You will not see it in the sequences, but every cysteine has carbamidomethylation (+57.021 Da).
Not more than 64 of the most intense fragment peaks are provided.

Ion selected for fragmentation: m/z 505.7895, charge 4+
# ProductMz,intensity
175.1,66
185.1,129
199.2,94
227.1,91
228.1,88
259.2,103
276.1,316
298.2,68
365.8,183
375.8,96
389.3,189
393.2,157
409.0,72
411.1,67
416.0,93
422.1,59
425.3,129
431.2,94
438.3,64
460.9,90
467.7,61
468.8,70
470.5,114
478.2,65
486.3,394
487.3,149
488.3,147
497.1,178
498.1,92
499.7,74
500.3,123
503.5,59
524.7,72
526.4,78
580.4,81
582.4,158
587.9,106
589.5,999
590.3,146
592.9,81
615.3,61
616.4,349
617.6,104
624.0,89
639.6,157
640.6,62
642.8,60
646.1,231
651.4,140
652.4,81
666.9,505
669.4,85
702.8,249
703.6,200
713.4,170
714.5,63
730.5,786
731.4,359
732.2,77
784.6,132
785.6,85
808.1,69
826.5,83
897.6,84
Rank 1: RLHTELVAQELNLNITR [very strong, 99%]
Elemental formula: C87H150N28O27; Theoretical neutral mass: 2019.1225 Da; Share of listed intensity explained: 53%; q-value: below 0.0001; Species: Cutibacterium granulosum; Neutral mass: 2019.129 Da; Residues the ladder does not order: R1-L6, V7-A8
Fragment annotation:
* 175.1 = y1
* 259.2 = y2-17
* 276.1 = y2
* 365.8 = y6(2+)
* 375.8 = b6(2+)
* 389.3 = y3
* 431.2 = b11(3+)
* 460.9 = b8(2+)
* 486.3 = y4-17 or y8(2+)
* 503.5 = y4
* 524.7 = b9(2+)
* 580.4 = b10-18(2+)
* 589.5 = b10(2+)
* 616.4 = y5
* 617.6 = y5 13C
* 646.1 = b11(2+)
* 702.8 = b12(2+)
* 713.4 = y6-17
* 714.5 = y6-17 13C
* 730.5 = y6
* 731.4 = y6 13C
* 826.5 = y7-17

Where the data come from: The analysed material came from Cutibacterium granulosum DSM 20700. The digest was prepared with trypsin. Instrument: Orbitrap Fusion Lumos, CID. The fragment scans are low resolution (about ±0.5 m/z).